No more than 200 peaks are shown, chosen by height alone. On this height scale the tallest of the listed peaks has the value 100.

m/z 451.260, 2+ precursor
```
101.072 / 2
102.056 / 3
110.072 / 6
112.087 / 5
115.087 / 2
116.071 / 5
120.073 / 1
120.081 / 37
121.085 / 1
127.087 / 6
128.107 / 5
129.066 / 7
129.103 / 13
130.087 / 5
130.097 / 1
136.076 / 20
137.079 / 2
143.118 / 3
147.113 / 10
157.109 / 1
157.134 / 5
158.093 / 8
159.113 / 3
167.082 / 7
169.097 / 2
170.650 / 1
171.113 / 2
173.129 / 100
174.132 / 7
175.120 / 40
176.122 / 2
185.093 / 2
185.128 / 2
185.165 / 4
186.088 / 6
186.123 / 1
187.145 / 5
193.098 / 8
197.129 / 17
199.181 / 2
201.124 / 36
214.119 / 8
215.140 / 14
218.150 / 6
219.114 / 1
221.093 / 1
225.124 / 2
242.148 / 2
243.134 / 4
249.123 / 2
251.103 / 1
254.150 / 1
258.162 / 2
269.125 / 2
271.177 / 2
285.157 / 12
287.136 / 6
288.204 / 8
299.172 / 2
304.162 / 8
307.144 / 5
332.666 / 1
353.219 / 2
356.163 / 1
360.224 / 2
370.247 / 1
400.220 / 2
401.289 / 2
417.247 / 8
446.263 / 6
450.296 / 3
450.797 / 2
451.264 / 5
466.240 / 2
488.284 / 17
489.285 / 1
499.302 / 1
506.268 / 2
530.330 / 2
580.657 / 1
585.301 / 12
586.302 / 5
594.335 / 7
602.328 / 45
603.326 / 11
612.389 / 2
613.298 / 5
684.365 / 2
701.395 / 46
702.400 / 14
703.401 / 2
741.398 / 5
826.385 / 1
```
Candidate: SLVNAIER, 0.99
PTMs: none
Theoretical neutral mass: 900.5029 Da
Bonds covered: 6 of 7
Taxon: Neurospora crassa
Marked peaks: 102.056 -> immonium E; 112.087 -> immonium R-NH3; 157.109 -> y1-H2O; 157.134 -> internal AI-CO; 158.093 -> y1-NH3; 173.129 -> a2; 174.132 -> a2 isotope; 175.120 -> y1; 176.122 -> y1 isotope; 185.128 -> internal AI; 186.088 -> internal NA; 186.123 -> internal VN-CO; 201.124 -> b2; 214.119 -> internal VN; 215.140 -> internal IE-CO; 225.124 -> internal IE-H2O; 243.134 -> internal IE; 285.157 -> internal VNA; 287.136 -> y2-NH3; 299.172 -> internal NAI; 304.162 -> y2; 400.220 -> y3-NH3; 417.247 -> y3; 488.284 -> y4; 489.285 -> y4 isotope; 585.301 -> y5-NH3; 586.302 -> y5-NH3 isotope; 602.328 -> y5; 603.326 -> y5 isotope; 684.365 -> y6-NH3; 701.395 -> y6; 702.400 -> y6 isotope; 703.401 -> y6 2nd isotope

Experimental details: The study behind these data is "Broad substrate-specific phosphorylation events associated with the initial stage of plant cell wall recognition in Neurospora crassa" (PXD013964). Species: Neurospora crassa. Recorded for this sample: strain: FGSC 2489; genotype: wild type; medium: Vogel's salts, pre-grown on 2% sucrose; treatment: D-xylose; dose: 2 mM; time: 2 minute. The sample was digested using trypsin. Measured on Q Exactive.